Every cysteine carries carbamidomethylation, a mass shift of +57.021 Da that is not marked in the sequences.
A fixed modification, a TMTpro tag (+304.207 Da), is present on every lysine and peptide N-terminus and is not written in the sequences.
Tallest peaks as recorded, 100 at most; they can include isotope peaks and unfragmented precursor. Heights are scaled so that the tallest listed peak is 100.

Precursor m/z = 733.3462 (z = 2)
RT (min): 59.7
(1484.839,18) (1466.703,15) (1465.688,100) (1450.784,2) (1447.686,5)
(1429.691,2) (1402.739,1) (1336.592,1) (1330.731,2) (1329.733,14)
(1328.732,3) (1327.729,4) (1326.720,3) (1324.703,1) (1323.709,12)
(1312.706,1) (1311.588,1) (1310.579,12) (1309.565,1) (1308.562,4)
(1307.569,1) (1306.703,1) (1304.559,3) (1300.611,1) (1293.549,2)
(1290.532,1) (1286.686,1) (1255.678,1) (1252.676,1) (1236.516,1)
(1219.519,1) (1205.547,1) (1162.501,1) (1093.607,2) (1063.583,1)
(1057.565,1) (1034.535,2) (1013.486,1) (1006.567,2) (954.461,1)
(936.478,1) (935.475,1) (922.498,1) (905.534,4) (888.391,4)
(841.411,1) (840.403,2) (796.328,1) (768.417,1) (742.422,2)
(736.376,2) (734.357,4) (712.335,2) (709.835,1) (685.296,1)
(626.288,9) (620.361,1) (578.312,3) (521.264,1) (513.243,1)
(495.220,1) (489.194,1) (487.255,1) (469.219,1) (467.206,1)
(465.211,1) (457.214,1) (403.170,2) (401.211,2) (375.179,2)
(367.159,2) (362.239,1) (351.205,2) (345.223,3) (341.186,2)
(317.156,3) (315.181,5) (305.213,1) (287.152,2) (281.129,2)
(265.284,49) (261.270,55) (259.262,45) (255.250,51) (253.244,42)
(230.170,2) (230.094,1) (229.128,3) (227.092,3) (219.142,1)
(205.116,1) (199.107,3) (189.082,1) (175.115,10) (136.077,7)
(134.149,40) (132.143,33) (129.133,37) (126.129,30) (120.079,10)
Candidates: none found
Observed mass: 1464.678 Da

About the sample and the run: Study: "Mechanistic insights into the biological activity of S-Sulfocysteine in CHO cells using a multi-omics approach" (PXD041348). The sample was taken from Cricetulus griseus. The peptides come from proteins digested with trypsin. Run on timsTOF Pro.